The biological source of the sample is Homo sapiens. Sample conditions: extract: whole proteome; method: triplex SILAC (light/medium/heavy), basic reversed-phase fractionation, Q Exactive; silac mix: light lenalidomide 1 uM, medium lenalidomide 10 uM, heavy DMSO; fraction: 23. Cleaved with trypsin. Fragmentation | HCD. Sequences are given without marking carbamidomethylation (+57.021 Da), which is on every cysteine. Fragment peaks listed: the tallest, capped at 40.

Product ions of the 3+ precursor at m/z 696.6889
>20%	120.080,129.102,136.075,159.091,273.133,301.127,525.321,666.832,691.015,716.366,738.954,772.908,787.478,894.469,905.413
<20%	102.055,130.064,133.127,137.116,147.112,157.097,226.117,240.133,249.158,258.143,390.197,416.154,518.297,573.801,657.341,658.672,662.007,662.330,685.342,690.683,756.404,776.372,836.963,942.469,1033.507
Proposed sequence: NWDKLVGEIKEEEKNEK (very strong)
PTMs: none
Calculated monoisotopic mass: 2087.0535 Da
Share of listed intensity explained: 65%
Protein match: Protein SGT1 homolog (SUGT1, Q9Y2Z0)
Location: 286-302
Organism: Homo sapiens
Measured neutral mass: 2087.045 Da
Order not fixed by the main ion series: G7-E8, N15-E16
Explained peaks:
- 102.055: immonium E
- 129.102: y1-H2O
- 147.112: y1
- 157.097: int. VG
- 159.091: immonium W
- 258.143: y2-H2O
- 273.133: a2
- 301.127: b2
- 390.197: y3
- 416.154: b3
- 518.297: y4
- 573.801: y9++
- 657.341: b5
- 658.672: y16+++
- 666.832: y11++
- 690.683: parent-H2O+++
- 691.015: parent-NH3+++
- 716.366: y12++
- 756.404: b6
- 772.908: y13++
- 776.372: y6
- 836.963: y14++
- 894.469: y15++
- 905.413: y7
- 942.469: b8
- 1033.507: y8